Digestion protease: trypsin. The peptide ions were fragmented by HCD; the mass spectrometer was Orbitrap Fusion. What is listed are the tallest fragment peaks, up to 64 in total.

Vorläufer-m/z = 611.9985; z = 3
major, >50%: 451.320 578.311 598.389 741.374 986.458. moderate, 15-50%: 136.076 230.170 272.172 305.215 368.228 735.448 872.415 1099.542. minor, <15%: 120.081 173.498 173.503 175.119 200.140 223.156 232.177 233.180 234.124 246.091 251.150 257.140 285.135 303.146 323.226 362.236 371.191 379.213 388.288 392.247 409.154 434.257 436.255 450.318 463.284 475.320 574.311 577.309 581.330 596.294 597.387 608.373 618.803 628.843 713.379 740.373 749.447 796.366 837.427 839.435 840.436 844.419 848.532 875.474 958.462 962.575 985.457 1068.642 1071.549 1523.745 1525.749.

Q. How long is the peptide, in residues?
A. Number of residues: 10.

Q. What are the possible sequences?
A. [+304.2071]-SADYMNLHFK[+304.2071]
Chance of being right: 99%

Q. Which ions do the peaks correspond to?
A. 120.081 (Imm-F), 136.076 (Imm-Y), 223.156 (int. LH-CO), 246.091 (int. MN), 251.150 (int. LH), 257.140 (int. HF-CO), 285.135 (int. HF), 305.215 (whole tag), 368.228 (y3²⁺), 392.247 (b1), 409.154 (int. YMN), 451.320 (y1), 463.284 (b2), 578.311 (b3), 598.389 (y2), 618.803 (b8²⁺), 628.843 (y7²⁺), 713.379 (a4), 735.448 (y3), 741.374 (b4), 844.419 (a5), 848.532 (y4), 872.415 (b5), 958.462 (a6), 962.575 (y5), 986.458 (b6), 1071.549 (a7), 1099.542 (b7)